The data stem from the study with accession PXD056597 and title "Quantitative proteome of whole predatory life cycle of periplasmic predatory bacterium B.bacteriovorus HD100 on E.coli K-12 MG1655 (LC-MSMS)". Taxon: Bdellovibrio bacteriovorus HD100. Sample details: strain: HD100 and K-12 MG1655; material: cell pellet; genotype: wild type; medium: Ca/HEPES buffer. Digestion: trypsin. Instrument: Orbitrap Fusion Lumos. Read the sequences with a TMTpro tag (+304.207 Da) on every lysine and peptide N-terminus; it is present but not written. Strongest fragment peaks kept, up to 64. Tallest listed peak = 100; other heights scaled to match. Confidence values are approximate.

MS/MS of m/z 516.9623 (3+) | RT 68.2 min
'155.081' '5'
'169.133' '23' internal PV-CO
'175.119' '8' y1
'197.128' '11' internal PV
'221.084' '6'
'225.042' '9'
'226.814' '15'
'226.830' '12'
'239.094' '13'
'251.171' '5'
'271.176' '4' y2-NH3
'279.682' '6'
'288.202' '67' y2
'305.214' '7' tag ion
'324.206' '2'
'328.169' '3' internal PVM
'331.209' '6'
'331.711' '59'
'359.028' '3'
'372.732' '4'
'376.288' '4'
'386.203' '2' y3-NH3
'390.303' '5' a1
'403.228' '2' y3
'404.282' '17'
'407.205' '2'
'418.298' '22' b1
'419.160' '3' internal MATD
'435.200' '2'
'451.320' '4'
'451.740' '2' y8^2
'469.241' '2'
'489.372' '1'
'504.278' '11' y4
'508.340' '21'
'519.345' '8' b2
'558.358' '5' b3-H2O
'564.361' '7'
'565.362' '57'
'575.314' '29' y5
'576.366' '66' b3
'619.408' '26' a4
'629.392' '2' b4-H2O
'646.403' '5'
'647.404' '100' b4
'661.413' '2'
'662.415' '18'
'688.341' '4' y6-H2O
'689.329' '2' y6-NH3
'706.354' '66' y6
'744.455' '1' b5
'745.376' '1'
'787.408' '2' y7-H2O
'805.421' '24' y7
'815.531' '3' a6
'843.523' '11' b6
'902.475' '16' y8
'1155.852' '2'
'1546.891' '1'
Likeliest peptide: LTGAPVMATDLR, probability 0.99
Modified residues: only the fixed ones
Theoretical neutral mass: 1547.8666 Da
Backbone bonds with an ion: 11 of 11
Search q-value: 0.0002
Protein's organism: Bdellovibrio bacteriovorus
Order not fixed by the main ion series: none